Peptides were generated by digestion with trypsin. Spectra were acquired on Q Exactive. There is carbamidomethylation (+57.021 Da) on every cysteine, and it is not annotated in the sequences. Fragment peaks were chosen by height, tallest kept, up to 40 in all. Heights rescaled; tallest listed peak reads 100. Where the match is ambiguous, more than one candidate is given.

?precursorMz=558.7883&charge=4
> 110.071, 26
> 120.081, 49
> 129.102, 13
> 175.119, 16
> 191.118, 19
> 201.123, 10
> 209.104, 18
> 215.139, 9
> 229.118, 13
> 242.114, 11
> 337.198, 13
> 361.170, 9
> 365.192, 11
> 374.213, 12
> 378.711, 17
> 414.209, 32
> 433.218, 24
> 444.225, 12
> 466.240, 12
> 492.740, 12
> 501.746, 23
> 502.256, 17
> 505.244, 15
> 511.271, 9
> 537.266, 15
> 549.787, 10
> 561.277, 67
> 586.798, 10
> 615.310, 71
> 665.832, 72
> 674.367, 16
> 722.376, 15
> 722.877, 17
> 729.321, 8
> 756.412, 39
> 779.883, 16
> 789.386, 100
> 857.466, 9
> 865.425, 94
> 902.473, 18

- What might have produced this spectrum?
  RQEFLDLTGVAHPEQHAQR
Confidence: near certain, 99%

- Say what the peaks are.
  175.119 [y(1)]; 374.213 [y(3)]; 511.271 [y(4)]; 865.425 [y(7)]; 433.218 [y(7)^2]; 501.746 [y(8)^2]; 537.266 [y(9)^2]; 586.798 [y(10)^2]; 615.310 [y(11)^2]; 665.832 [y(12)^2]; 444.225 [y(12)^3]; 722.376 [y(13)^2]; 779.883 [y(14)^2]; 414.209 [b(3)]; 561.277 [b(4)]; 674.367 [b(5)]; 789.386 [b(6)]; 902.473 [b(7)]; 492.740 [y(8)-H2O^2]; 201.123 [int(LD-CO)]; 209.104 [int(AH)]; 215.139 [int(LT)]; 229.118 [int(LD)]; 365.192 [int(GVAH)]; 110.071 [imm H]; 120.081 [imm F]; 722.877 [y(13)^2 M+1]

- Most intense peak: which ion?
  The identity of the m/z 789.386 peak is b(6): the first 6 residues (RQEFLD), charge 1+.

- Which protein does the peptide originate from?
  Uncharacterized protein (TGVEG_217510, A0A125YQG1), residues 204 to 222 (other genes whose proteins hold it: 1).

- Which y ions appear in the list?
  y1, y3, y4, y7, y8, y9, y10, y11, y12, y13 and y14.